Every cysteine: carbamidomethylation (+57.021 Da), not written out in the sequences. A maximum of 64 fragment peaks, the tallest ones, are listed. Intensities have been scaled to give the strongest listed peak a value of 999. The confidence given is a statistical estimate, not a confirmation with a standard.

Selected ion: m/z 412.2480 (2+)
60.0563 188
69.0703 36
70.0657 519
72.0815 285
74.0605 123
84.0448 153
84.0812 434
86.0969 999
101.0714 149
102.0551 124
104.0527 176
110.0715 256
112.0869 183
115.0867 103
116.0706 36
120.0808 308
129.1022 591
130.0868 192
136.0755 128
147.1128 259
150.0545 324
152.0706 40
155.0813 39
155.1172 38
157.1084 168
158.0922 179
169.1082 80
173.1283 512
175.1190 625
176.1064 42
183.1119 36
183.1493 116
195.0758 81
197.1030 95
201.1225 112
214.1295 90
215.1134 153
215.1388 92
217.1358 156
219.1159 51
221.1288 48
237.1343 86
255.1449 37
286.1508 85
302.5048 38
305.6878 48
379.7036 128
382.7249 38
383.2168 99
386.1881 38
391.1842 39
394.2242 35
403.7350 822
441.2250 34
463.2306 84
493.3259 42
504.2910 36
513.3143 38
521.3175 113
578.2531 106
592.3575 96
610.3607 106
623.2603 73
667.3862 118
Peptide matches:
- RGPPLAGR 99%
Elemental formula: C35H62N14O9; Cleavages seen: 6 of 7; From protein: Sidoreflexin (A0A7M7QWC7); Position in protein: 172-179; Organism: Nasonia vitripennis; Order not shown by the fragments: P4-L5
Peak identities: immonium P (70.0657), immonium L/I (86.0969), immonium R-NH3 (112.0869), y(1)-H2O (157.1084), y(1)-NH3 (158.0922), y(1) (175.1190), b(2)-NH3 (197.1030), b(2) (214.1295), y(2)-NH3 (215.1134), y(3)-NH3 (286.1508), y(6) 2+ (305.6878), precursor-NH3 2+ (403.7350), a(5) (493.3259), b(5)-NH3 (504.2910), y(5) (513.3143), b(5) (521.3175), b(6) (592.3575), y(6) (610.3607), y(7) (667.3862)

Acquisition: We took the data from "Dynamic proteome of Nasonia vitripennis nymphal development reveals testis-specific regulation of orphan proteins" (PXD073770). Organism: Nasonia vitripennis. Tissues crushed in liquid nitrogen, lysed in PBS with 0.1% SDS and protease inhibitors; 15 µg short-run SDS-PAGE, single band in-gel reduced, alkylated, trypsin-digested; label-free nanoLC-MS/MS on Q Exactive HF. Enzyme used for proteolysis: trypsin. Spectra from Q Exactive HF.